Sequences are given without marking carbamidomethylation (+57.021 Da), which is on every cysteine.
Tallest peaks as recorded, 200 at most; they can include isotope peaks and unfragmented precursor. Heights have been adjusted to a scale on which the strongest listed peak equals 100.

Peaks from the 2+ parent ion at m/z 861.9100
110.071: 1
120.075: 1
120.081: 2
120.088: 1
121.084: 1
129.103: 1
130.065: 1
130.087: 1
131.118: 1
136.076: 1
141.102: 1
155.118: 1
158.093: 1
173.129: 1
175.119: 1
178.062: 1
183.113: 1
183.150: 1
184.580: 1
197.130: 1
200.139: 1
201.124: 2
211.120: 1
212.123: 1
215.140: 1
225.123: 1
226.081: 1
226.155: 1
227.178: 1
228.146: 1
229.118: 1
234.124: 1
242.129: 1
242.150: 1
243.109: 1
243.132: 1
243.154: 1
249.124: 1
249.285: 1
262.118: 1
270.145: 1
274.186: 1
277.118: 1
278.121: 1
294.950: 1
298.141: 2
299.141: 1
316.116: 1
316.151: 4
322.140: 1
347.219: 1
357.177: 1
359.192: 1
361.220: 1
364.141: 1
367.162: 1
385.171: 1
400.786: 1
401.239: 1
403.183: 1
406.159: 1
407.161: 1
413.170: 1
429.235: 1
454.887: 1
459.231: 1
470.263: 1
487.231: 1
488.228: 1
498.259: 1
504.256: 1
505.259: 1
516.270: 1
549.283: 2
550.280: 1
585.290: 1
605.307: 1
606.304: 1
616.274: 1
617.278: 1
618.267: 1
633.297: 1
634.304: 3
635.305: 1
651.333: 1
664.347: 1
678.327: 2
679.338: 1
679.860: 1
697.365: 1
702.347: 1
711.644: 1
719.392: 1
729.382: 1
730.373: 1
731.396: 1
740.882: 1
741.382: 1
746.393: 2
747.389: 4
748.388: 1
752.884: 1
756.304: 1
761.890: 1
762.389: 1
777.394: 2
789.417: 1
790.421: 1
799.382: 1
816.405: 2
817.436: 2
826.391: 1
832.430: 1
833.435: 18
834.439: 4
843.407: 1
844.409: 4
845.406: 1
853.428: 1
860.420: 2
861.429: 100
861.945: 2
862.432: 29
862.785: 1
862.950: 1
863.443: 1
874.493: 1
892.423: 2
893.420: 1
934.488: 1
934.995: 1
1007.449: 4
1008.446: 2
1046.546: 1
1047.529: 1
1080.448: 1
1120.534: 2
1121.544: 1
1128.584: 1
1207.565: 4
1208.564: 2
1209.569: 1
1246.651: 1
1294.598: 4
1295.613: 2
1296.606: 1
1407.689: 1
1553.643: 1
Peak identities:
158.093 y1-NH3
173.129 a2
175.119 y1
183.113 b2-H2O
201.124 b2
274.186 y2
298.141 b3-H2O
316.151 b3
361.220 y3
401.239 a4
403.183 int(SDLS)
429.235 b4
498.259 b5-H2O
516.270 b5
549.283 y5
585.290 b6-H2O
678.327 y6
777.394 y7
892.423 y8
893.420 y8 13C
1007.449 y9
1008.446 y9 13C
1120.534 y10
1121.544 y10 13C
1207.565 y11
1208.564 y11 13C
1209.569 y11 13C2
1294.598 y12
1295.613 y12 13C
1296.606 y12 13C2
1407.689 y13
Call: LSDLSSLDDVEGMSVR
P(correct): 90%
Runners-up: none in contention
Modified residues: none
Elemental formula: C70H119N19O29S
Precursor error: -5.1 ppm
Cleavages seen: 13 of 15
Protein's organism: Homo sapiens

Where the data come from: The sample originates from Homo sapiens. Fragmentation: HCD.